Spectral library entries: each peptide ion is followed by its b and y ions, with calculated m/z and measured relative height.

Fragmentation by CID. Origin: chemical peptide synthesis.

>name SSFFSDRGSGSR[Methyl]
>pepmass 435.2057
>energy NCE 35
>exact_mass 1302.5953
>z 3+
| M/Z | Intensity | Ion |
| :-: | :-: | :-: |
| 608.789 | 30 | y_11(2+) |
| 565.273 | 999 | y_10(2+) |
| 556.240 | 40 | b_5 |
| 514.725 | 30 | b_10(2+) |
| 491.739 | 579 | y_9(2+) |
| 469.208 | 20 | b_4 |
| 420.220 | 20 | y_4 |
| 418.204 | 230 | y_8(2+) |
| 414.188 | 60 | b_7(2+) |
| 374.688 | 30 | y_7(2+) |
| 322.140 | 30 | b_3 |
| 317.175 | 20 | y_6(2+) |
| 276.167 | 20 | y_2 |
| 175.071 | 80 | b_2 |
$$$$

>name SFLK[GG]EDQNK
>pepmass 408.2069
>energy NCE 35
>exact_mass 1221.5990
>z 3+
| M/Z | Intensity | Ion |
| :-: | :-: | :-: |
| 633.284 | 50 | y_5 |
| 590.330 | 10 | b_4 |
| 568.291 | 30 | y_8(2+) |
| 504.241 | 60 | y_4 |
| 494.757 | 999 | y_7(2+) |
| 438.215 | 120 | y_6(2+) |
| 389.214 | 110 | y_3 |
| 360.190 | 20 | b_5(2+) |
| 348.192 | 30 | b_3 |
| 295.668 | 40 | b_4(2+) |
| 235.108 | 140 | b_2 |
$$$$

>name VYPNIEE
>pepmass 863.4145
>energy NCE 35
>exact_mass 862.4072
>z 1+
| M/Z | Intensity | Ion |
| :-: | :-: | :-: |
| 764.346 | 10 | y_6 |
| 716.361 | 150 | b_6 |
| 601.283 | 999 | y_5 |
| 587.319 | 180 | b_5 |
| 474.235 | 10 | b_4 |
$$$$

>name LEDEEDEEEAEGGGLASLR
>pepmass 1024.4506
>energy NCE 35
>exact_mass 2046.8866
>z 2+
| M/Z | Intensity | Ion |
| :-: | :-: | :-: |
| 1873.782 | 50 | b_18 |
| 1805.767 | 10 | y_17 |
| 1760.698 | 40 | b_17 |
| 1690.740 | 20 | y_16 |
| 1673.666 | 180 | b_16 |
| 1602.629 | 140 | b_15 |
| 1561.698 | 80 | y_15 |
| 1489.545 | 50 | b_14 |
| 1432.655 | 290 | y_14 |
| 1375.502 | 100 | b_12 |
| 1318.480 | 420 | b_11 |
| 1317.628 | 150 | y_13 |
| 1189.438 | 330 | b_10 |
| 1188.585 | 260 | y_12 |
| 1118.401 | 200 | b_9 |
| 1059.543 | 400 | y_11 |
| 989.358 | 180 | b_8 |
| 967.909 | 20 | y_18(2+) |
| 930.500 | 569 | y_10 |
| 903.387 | 60 | y_17(2+) |
| 860.316 | 250 | b_7 |
| 859.463 | 579 | y_9 |
| 845.874 | 20 | y_16(2+) |
| 731.273 | 290 | b_6 |
| 730.421 | 999 | y_8 |
| 673.399 | 220 | y_7 |
| 616.246 | 220 | b_5 |
| 559.356 | 70 | y_5 |
| 487.203 | 30 | b_4 |
| 446.272 | 140 | y_4 |
| 375.235 | 170 | y_3 |
| 358.161 | 20 | b_3 |
$$$$

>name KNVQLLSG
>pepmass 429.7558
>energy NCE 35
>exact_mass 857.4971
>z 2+
| M/Z | Intensity | Ion |
| :-: | :-: | :-: |
| 783.472 | 10 | b_7 |
| 696.440 | 999 | b_6 |
| 616.366 | 20 | y_6 |
| 583.356 | 220 | b_5 |
| 517.298 | 70 | y_5 |
| 470.272 | 130 | b_4 |
| 392.240 | 739 | b_7(2+) |
| 389.239 | 90 | y_4 |
| 348.724 | 150 | b_6(2+) |
| 342.214 | 60 | b_3 |
| 276.155 | 100 | y_3 |
| 163.071 | 350 | y_2 |
$$$$